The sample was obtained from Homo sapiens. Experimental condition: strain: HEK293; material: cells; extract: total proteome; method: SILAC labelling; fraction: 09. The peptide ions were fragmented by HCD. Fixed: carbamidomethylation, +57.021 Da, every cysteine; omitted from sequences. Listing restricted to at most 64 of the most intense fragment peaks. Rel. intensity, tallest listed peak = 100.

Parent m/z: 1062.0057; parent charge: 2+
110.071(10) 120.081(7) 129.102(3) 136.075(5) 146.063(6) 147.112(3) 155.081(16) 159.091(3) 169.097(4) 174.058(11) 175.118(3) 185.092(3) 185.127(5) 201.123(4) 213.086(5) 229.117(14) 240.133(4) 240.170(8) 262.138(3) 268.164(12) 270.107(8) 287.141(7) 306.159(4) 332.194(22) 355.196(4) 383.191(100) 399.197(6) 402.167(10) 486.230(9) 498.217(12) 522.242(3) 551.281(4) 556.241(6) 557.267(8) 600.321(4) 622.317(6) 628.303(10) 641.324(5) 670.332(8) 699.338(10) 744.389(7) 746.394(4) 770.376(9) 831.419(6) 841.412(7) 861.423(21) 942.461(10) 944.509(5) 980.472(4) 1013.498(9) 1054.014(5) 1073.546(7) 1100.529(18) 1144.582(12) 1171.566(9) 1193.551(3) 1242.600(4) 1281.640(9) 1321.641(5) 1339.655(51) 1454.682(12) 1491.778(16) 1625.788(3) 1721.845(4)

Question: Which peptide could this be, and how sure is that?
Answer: [Acetyl]-MLDPGLDPAASATAAAAASHDK
P(correct): 0.99
Runners-up: nothing close

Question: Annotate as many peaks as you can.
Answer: 383.191 is int(LDPG) | 1339.655 is y15 | 861.423 is y19^2+ | 1100.529 is y12 | 155.081 is int(PG) | 229.117 is int(LD) | 268.164 is int(PGL) | 1454.682 is y16 | 174.058 is b1 | 402.167 is b3 | 942.461 is y10 | 110.071 is immonium H | 699.338 is y7 | 628.303 is y6 | 1013.498 is y11 | 770.376 is y8 | 1171.566 is y13 | 486.230 is y4 | 270.107 is int(DPG) | 557.267 is y5 | 670.332 is y15^2+ | 841.412 is y9 | 287.141 is b2 | 399.197 is y3 | 556.241 is b5 | 146.063 is a1 | 1321.641 is y15-H2O | 213.086 is int(DP) | 240.133 is int(PAA) | 169.097 is int(PA) | 551.281 is int(PGLDPA) | 1242.600 is y14 | 1721.845 is y19 | 201.123 is int(LD-CO) | 129.102 is y1-H2O | 147.112 is y1 | 185.092 is int(DP-CO) | 262.138 is y2

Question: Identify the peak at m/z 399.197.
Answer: m/z 399.197 is identified as y3, representing the last 3 residues (HDK), charge 1+.